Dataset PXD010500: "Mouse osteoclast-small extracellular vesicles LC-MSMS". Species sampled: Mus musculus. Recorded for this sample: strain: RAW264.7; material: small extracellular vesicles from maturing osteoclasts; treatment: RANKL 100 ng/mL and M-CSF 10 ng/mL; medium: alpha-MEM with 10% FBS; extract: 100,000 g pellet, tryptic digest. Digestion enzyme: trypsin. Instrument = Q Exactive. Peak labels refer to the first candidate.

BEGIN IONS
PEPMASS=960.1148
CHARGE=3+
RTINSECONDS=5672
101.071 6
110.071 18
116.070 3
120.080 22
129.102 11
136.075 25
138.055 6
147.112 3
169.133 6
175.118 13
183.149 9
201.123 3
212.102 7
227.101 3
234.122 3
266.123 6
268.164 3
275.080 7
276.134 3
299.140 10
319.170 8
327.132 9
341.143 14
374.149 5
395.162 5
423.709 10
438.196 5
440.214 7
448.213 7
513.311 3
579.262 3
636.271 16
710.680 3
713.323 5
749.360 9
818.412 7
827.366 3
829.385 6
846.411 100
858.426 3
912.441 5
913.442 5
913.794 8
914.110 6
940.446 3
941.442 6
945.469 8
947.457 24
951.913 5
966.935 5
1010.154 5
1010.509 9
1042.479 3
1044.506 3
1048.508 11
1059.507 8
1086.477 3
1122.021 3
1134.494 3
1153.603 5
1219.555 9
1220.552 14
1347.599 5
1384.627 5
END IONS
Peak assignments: y1 +R (175.118); y3 +SG (319.170); y4 +E (448.213); y5 +M (579.262); y6 +G (636.271); y7 +L (749.360); y8 +P (846.411); y8^2+ (423.709); y9 +V (945.469); y10 +N (1059.507); y11 +C[Carbamidomethyl] (1219.555); y12 +Q (1347.599); b2 +YY (327.132); b3 +L (440.214); b6 +IHQ (818.412); b7 +E (947.457); b8 +P (1044.506); b11 +PEN (1384.627); b18^2+ (1122.021); y8-NH3 (829.385); y10-NH3 (1042.479); y19-NH3^2+ (1086.477); a2 (299.140); internal EP (227.101); internal HQ (266.123); internal PLG (268.164); internal C[Carbamidomethyl]N (275.080); internal FQ (276.134); internal PEN (341.143); internal C[Carbamidomethyl]NV (374.149); internal HQE (395.162); internal PPEN (438.196); internal PPENFQ (713.323); imm. Q (101.071); imm. H (110.071); imm. F (120.080); imm. Y (136.075); y11 M+1 (1220.552)
Peptide: YYLIHQEPPENFQC[Carbamidomethyl]NVPLGMESGR, firm, 99%
Modified residues: carbamidomethylation on C14
Formula: C127H188N34O39S2
Monoisotopic mass: 2877.3214 Da
Precursor mass error: +0.4 ppm
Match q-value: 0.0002
Protein match: Neuropilin-2 (Nrp2, O35375)
Location: 264-287